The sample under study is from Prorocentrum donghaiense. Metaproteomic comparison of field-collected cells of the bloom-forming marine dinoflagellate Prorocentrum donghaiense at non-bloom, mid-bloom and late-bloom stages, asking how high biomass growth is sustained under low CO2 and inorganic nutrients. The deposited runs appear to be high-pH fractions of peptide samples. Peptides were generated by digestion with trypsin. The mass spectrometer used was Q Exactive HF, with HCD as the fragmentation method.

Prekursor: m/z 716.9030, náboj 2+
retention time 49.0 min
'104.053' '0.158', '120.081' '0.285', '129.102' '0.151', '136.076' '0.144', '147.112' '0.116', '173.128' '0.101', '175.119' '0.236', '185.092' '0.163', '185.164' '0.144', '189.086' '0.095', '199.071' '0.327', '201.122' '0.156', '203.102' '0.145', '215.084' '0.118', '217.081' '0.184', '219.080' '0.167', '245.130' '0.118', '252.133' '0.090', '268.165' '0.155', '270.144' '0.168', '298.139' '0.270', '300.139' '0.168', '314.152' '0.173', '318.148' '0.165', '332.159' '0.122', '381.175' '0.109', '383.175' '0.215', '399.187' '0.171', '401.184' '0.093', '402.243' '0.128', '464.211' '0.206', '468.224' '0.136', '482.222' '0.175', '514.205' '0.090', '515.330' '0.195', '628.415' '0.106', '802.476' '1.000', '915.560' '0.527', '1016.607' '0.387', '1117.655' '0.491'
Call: ESVTTLSSILNLR
ID confidence: 99%
Elemental formula: C61H109N17O22; Monoisotopic mass: 1431.7933 Da; Precursor mass error: -1.3 ppm; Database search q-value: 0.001; Precursor neutral mass: 1431.791 Da; Residues whose order the peaks leave open: E1-S2, N11-L12
Peaks accounted for:
m/z 175.119: y1
m/z 402.243: y3
m/z 515.330: y4
m/z 628.415: y5
m/z 802.476: y7
m/z 915.560: y8
m/z 1016.607: y9
m/z 1117.655: y10
m/z 217.081: b2
m/z 199.071: b2-H2O
m/z 298.139: b3-H2O
m/z 399.187: b4-H2O
m/z 189.086: a2
m/z 173.128: internal VT-CO
m/z 185.092: internal TT-H2O
m/z 201.122: internal VT
m/z 203.102: internal TT